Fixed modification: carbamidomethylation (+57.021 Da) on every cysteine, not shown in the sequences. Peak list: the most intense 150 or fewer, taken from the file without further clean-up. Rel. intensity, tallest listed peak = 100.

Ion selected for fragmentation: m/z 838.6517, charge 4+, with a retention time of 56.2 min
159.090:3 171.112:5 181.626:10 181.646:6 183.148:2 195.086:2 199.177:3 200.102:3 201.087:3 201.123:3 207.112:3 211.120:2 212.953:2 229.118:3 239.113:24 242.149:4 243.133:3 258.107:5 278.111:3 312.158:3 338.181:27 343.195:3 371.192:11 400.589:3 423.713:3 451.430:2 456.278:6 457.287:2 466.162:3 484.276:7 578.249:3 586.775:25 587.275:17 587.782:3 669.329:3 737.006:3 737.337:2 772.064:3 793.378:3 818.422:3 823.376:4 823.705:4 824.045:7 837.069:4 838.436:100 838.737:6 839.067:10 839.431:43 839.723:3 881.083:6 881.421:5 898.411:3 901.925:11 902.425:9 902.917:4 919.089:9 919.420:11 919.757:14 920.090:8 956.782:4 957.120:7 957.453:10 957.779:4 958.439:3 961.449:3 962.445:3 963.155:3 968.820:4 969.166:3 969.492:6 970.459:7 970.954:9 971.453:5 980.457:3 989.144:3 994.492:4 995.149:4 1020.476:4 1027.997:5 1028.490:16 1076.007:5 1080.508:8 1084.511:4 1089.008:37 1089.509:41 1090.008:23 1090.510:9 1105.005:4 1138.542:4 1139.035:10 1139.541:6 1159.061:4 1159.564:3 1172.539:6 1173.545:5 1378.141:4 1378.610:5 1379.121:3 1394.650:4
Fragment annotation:
Imm-W	159.09
b2	171.11
b3	242.15
int. GAE	258.11
a4	343.20
b4	371.19
y6²⁺	423.71
a5	456.28
b5	484.28
y9²⁺	586.78
y9²⁺ isotope	587.28
y9²⁺ 2nd isotope	587.78
y15²⁺	901.93
y15²⁺ isotope	902.43
y23³⁺	919.09
y23³⁺ isotope	919.42
y23³⁺ 2nd isotope	919.76
y23³⁺ 3rd isotope	920.09
y24³⁺	956.78
y24³⁺ isotope	957.12
y24³⁺ 2nd isotope	957.45
b9	958.44
y7	961.45
y7 isotope	962.45
y16²⁺	970.46
y16²⁺ isotope	970.95
y16²⁺ 2nd isotope	971.45
y9	1172.54
y9 isotope	1173.55
y23²⁺	1378.14
Peptide matches:
1) LGAELIDMDQVQVHPTGFIDPNDRENNWK: 90%
Modifications: none
Molecular formula: C146H223N41O48S
Theoretical neutral mass: 3350.5990 Da
Explained intensity: 28%
Cleavages seen: 11 of 28
Organism: Saccharomyces cerevisiae
Precursor neutral mass: 3350.578 Da

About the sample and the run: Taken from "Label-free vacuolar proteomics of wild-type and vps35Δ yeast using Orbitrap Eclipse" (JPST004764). The sample comes from Saccharomyces cerevisiae. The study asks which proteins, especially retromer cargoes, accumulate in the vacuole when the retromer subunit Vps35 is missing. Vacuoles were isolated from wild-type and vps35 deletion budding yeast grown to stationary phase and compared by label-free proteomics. Vacuole isolation from stationary-phase cells; digestion with the Preomics iST kit; label-free DDA on an Orbitrap Eclipse with FAIMS (-45/-65 V); Proteome Discoverer search against UniProt yeast, 1% FDR. The sample: strain: BY4741; material: isolated vacuoles; genotype: vps35 deletion; time: stationary phase. Digestion was done with trypsin. Instrument used: Orbitrap Eclipse. Fragmentation used: HCD.